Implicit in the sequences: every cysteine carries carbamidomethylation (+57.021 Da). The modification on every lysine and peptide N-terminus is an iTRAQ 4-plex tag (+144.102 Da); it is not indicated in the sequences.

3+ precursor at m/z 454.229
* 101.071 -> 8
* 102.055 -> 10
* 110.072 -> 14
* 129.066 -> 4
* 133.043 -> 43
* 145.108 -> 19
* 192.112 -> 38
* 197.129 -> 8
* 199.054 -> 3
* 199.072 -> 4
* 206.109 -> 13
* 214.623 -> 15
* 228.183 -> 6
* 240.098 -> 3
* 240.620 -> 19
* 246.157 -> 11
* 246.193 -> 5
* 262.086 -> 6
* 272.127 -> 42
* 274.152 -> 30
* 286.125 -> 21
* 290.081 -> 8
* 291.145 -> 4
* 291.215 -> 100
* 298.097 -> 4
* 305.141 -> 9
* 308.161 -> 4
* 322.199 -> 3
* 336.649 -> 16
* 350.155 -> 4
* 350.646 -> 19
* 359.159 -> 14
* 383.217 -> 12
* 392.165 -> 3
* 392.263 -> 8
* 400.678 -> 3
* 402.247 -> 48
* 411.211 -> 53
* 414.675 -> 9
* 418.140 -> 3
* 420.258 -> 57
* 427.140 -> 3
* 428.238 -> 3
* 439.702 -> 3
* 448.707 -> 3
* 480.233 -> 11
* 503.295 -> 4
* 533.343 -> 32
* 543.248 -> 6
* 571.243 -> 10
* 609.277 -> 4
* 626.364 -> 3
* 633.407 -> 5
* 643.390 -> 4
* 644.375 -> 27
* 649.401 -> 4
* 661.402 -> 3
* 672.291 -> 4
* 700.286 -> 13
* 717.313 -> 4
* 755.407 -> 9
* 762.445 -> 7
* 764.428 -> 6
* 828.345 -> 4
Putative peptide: EHCEQLEK
Estimated probability: 0.99
Chemical formula: C51[13C]6H93N15[15N]2O19S
Intensity explained: 68%
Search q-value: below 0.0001
Protein: Cytochrome b-c1 complex subunit 6, mitochondrial (Uqcrh, P99028)
Residues: 33-40
Measured neutral mass: 1359.665 Da
Annotated peaks:
mz,ion
101.071,immonium Q
102.055,immonium E
110.072,immonium H
133.043,immonium C(cam)
145.108,tag ion
206.109,b2++
246.157,a1+
262.086,int CE-CO
274.152,b1+
286.125,b3++
290.081,int CE
291.215,y1+
298.097,int HC
322.199,y4-H2O++
350.646,b4++
383.217,a2+
402.247,y2-H2O+
411.211,b2+
414.675,b5++
418.140,int CEQ
420.258,y2+
427.140,int HCE
533.343,y3+
543.248,a3+
571.243,b3+
643.390,y4-H2O+
644.375,y4-NH3+
661.402,y4+
672.291,a4+
700.286,b4+
828.345,b5+

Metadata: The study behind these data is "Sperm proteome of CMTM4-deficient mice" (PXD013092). Biological source: Mus musculus. The sample: material: sperm; itraq mix: Cmtm4 knockout and wild type. Digest: trypsin. MS instrument: Q Exactive.